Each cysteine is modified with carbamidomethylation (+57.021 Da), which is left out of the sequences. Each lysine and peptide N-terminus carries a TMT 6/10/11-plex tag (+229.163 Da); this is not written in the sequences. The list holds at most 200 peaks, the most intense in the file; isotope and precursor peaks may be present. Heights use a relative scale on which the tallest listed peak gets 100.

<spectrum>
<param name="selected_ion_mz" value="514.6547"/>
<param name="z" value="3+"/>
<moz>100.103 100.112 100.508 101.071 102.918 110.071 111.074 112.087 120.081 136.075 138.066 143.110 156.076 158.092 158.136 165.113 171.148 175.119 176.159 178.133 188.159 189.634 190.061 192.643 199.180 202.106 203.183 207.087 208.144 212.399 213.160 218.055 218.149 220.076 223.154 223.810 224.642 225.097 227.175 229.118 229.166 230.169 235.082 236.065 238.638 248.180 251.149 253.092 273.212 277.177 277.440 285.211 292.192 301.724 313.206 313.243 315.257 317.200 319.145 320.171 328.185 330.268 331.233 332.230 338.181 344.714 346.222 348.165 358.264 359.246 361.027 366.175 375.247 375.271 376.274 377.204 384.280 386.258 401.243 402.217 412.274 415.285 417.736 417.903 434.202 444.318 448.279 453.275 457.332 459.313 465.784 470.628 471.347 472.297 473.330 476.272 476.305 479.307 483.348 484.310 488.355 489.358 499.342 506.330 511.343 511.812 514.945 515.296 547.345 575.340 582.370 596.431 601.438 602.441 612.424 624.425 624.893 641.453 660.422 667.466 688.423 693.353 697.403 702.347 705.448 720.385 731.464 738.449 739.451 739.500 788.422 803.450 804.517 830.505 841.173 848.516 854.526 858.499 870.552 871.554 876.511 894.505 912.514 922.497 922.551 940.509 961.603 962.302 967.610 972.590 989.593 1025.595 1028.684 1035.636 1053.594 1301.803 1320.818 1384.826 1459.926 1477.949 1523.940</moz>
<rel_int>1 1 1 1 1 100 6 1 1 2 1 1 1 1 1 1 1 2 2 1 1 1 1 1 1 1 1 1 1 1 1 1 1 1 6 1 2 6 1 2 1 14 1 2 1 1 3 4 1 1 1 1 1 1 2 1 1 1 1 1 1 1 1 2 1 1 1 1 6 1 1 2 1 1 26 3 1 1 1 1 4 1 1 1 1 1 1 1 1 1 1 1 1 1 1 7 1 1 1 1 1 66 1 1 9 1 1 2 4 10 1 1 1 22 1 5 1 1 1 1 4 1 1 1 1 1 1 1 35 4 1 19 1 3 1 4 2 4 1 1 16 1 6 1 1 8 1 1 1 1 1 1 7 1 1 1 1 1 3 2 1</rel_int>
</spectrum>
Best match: M[Oxidation]VVIDHILK (firm, 99%)
Chemical formula: C65[13C]8H126N14[15N]2O17S; Monoisotopic mass: 1540.9417 Da; Precursor mass error: +0.4 ppm; Explained intensity: 82%; Backbone bonds with an ion: 8 of 8; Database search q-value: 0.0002; Source protein: ADF-H domain-containing protein (NEMVEDRAFT_v1g227079, A7SDL8); Protein positions: 39-47
What each peak is: 110.071 imm H, 111.074 imm H iso1, 199.180 int IL-CO, 213.160 int VI, 223.154 int HI-CO, 225.097 int DH-CO, 227.175 int IL, 229.118 int ID, 230.169 intact tag, 251.149 int HI, 253.092 int DH, 301.724 y3^2+, 328.185 int VID, 358.264 y1-H2O, 359.246 y1-NH3, 366.175 int IDH, 376.274 y1, 377.204 b1, 412.274 b2-CH4SO, 448.279 a2, 471.347 y2-H2O, 476.272 b2, 484.310 y6^2+, 489.358 y2, 511.343 b3-CH4SO, 547.345 a3, 575.340 b3, 602.441 y3, 624.425 b4-CH4SO, 688.423 b4, 739.451 b5-CH4SO, 739.500 y4, 803.450 b5, 854.526 y5, 876.511 b6-CH4SO, 912.514 a6, 922.497 b6-H2O, 940.509 b6, 967.610 y6, 989.593 b7-CH4SO, 1025.595 a7, 1053.594 b7

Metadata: Organism of origin: Nematostella vectensis. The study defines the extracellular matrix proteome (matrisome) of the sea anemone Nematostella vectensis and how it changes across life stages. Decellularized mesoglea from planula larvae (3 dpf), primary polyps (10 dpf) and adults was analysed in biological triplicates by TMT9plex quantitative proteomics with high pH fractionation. Protein digestion was performed with trypsin. Which instrument? Q Exactive.